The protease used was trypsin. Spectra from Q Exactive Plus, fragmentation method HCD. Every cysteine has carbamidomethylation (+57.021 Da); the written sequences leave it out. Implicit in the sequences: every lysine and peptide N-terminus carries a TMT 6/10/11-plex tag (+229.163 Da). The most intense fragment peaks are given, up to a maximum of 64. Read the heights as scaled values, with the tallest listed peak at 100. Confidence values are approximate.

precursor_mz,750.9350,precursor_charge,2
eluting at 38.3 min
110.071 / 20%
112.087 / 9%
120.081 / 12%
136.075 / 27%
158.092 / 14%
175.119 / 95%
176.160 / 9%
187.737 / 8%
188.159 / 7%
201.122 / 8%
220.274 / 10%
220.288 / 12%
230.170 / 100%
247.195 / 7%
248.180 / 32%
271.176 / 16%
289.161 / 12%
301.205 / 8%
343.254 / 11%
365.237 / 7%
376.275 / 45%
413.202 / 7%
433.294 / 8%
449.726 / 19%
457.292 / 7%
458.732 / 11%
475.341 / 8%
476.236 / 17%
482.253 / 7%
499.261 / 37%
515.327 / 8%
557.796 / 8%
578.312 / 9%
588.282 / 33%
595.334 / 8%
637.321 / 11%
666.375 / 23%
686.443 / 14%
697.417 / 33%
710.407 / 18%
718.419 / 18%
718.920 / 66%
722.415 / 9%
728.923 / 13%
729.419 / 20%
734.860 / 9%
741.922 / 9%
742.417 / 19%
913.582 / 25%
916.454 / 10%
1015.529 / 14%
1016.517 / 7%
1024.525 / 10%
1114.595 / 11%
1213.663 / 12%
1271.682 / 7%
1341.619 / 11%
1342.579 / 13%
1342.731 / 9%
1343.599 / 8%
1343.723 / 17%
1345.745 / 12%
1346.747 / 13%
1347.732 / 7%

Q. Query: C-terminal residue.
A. Arginine [R].

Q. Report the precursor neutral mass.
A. Evaluating 2 × (m/z − 1.00728) gives 1499.855 Da.

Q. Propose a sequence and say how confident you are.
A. GGEDNITVVVLR, confident

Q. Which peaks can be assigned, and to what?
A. y1 = 175.12, y8 = 913.58, y8 2+ = 457.29, b4 = 588.28, b7 = 916.45, b8 = 1015.53, b9 = 1114.60, b10 = 1213.66, y1-NH3 = 158.09, y2-NH3 = 271.18, precursor-H2O 2+ = 741.92, precursor-NH3 2+ = 742.42, imm R-NH3 = 112.09, whole tag = 230.17

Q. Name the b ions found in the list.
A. b4, b7, b8, b9 and b10.

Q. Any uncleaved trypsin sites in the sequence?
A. No site was missed.

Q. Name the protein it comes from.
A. Serine/threonine-protein phosphatase (DQK91_09485, A0A6P1ZGJ1), residues 223 to 234.

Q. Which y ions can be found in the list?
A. y1 and y8.